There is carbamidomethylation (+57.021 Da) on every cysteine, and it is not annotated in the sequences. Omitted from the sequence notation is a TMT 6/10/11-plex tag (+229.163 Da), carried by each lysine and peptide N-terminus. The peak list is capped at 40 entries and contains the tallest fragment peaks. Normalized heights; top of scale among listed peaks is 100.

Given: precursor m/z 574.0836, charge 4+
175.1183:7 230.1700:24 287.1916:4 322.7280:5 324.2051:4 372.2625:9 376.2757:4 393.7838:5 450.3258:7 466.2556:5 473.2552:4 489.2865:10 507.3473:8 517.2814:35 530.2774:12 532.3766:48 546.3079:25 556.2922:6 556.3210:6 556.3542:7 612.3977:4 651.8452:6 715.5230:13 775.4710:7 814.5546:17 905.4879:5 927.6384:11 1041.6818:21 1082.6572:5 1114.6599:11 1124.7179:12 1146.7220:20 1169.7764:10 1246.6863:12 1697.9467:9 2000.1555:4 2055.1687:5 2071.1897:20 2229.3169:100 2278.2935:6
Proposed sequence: KGVAINM[Oxidation]VTEEDKR, probability 0.99
Mods: oxidation on M7 | Calculated mass: 2292.3080 Da | Matched intensity: 35% | Bonds covered: 9 of 13 | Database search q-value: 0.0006 | Species: Mus musculus | Observed mass: 2292.305 Da | Order taken from the database: K1-G2, M7-T9
Explained peaks: 175.1183 y1, 230.1700 intact tag, 322.7280 b2^2+, 324.2051 y3^2+, 372.2625 b3^2+, 532.3766 y2, 715.5230 a3, 814.5546 b4, 905.4879 y5, 927.6384 b5, 1041.6818 b6, 1124.7179 b7-CH4SO, 1697.9467 b12-CH4SO

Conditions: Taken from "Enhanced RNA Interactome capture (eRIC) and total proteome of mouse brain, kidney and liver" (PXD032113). The sample is from Mus musculus. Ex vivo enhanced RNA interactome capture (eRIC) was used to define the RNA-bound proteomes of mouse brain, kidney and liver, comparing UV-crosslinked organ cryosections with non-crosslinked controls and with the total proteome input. Sample conditions: strain: C57BL/6J; genotype: wild type. Proteolytic enzyme: trypsin. Instrument: Orbitrap Fusion Lumos.